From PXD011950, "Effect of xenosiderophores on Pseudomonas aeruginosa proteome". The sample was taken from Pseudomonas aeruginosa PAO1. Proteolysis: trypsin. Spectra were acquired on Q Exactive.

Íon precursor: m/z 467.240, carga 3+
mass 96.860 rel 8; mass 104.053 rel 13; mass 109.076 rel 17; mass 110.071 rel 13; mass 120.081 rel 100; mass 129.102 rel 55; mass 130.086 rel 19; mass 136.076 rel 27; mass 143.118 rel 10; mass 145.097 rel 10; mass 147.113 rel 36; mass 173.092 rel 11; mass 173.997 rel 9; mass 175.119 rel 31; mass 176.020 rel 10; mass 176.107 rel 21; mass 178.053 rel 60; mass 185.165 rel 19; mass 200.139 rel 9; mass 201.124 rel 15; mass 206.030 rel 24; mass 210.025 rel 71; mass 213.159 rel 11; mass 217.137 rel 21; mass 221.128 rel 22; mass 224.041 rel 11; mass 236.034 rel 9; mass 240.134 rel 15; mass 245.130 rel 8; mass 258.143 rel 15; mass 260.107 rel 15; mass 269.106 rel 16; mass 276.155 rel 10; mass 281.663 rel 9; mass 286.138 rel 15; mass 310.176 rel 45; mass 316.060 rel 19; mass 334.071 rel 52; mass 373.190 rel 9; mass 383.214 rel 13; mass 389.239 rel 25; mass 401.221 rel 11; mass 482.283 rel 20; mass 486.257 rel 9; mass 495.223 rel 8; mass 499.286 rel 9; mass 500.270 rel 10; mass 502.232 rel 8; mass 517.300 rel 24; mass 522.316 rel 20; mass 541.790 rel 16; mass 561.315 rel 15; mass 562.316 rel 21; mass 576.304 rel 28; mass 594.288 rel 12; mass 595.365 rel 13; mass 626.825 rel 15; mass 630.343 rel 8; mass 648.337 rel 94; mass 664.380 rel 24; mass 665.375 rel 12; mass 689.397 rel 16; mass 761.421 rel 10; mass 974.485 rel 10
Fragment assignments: y1+ at 147.113 | y2+ at 310.176 | y10++ at 576.304 | y11++ at 626.825 | y1-H2O+ at 129.102 | y1-NH3+ at 130.086 | a2+ at 221.128 | KEID internal at 486.257 | imm(F) at 120.081 | imm(Y) at 136.076
Best match: FTAEGVKEIDYK (prob. 90%)
Modifications: none; Formula: C64H98N14O21; Backbone bonds with an ion: 4 of 11; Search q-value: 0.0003; From protein: Small ribosomal subunit protein bS18 (rpsR, Q9HUN0); Protein positions: 13-24; Organism: Pseudomonas aeruginosa; Precursor neutral mass: 1398.698 Da; Residues whose order the peaks leave open: A3-D10
Likely co-fragmented peptide: DGIMQLEK [z=2] - y2+ at 276.155 | b3+ at 286.138 | y3+ at 389.239 | y4+ at 517.300 | y5+ at 648.337 | y6+ at 761.421